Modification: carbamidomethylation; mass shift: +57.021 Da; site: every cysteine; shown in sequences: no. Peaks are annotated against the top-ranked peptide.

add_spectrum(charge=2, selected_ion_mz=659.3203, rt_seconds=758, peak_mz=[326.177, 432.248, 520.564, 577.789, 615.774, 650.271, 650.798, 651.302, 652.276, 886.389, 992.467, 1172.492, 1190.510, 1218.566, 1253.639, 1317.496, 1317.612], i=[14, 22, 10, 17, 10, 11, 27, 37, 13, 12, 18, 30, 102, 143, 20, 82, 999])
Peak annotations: 432.248: y4, 992.467: y10, 1218.566: y12 +PE, 326.177: b3 +VPE, 886.389: b9, 650.798: precursor-NH3^2, 651.302: precursor-NH3^2+i
Candidates:
* VPEGGM[Oxidation]AIDIGDK (90%)
Elemental formula: C55H92N14O21S; Calculated mass: 1316.6282 Da; Matched intensity: 17%; Cleavages seen: 3 of 12; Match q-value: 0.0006; Protein: Phosphoglycerate kinase (pgk, B2UKW8); Order taken from the database: P2-E3, G4-D9, I10-K13

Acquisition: The sample was prepared from Akkermansia muciniphila ATCC BAA-835. The sample: strain: ATCC BAA-835; treatment: monoculture; medium: BHI base medium; material: cell pellet; time: 24 h. The proteins were cleaved with trypsin. Source instrument: timsTOF Pro.